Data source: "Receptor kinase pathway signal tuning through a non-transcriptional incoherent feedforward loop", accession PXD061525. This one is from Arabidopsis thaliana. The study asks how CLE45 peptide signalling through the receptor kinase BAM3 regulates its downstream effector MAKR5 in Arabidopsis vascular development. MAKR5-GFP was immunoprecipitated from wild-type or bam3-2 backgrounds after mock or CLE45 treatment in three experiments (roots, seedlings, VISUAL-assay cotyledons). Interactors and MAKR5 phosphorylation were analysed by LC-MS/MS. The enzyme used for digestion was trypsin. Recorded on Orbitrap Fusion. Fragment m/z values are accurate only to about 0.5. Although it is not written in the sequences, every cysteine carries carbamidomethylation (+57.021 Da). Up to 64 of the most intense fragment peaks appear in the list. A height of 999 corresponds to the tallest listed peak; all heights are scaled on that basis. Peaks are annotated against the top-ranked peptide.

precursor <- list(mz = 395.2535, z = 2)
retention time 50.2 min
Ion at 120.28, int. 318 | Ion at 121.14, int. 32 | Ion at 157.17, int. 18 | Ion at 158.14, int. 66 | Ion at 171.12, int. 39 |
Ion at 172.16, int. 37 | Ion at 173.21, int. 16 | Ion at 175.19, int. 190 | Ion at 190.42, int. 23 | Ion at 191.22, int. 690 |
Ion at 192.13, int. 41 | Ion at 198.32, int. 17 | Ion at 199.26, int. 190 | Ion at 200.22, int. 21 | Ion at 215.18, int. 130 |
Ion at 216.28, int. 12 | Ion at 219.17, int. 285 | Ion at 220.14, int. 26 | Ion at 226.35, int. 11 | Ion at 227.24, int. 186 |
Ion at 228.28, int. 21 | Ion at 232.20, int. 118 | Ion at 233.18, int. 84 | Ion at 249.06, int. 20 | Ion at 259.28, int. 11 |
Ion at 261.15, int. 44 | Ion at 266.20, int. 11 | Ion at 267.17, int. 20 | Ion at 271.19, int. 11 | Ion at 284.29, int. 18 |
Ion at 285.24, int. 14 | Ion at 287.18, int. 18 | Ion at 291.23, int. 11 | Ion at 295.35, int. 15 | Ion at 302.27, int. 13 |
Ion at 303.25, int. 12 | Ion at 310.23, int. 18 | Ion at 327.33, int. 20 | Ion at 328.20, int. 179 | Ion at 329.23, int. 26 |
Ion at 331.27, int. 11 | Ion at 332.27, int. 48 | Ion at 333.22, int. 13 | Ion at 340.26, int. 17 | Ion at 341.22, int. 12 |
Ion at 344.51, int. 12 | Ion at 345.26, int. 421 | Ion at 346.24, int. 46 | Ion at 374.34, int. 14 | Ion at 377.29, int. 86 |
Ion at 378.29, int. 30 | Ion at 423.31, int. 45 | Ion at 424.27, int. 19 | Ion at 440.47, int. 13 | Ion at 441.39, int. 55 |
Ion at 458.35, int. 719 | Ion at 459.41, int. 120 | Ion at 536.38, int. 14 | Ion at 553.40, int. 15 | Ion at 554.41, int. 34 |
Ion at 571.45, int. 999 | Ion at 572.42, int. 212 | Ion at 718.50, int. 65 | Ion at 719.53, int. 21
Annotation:
imm. F 120.28
y1-NH3 158.14
y1 175.19
a2 191.22
y2-NH3 215.18
b2 219.17
y2 232.20
y3-NH3 328.20
b3 332.27
y3 345.26
y4-NH3 441.39
y4 458.35
y4+i 459.41
y5-NH3 554.41
y5 571.45
y5+i 572.42
y6 718.50
y6+i 719.53
Match: AFLLLGR
Assignment confidence: secure, 99%
Other contenders: none in contention
Formula: C38H64N10O8
Mass error: +2.0 ppm
Explained intensity: 77%
Bond coverage: 6 of 6
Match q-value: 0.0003
Order not fixed by the main ion series: none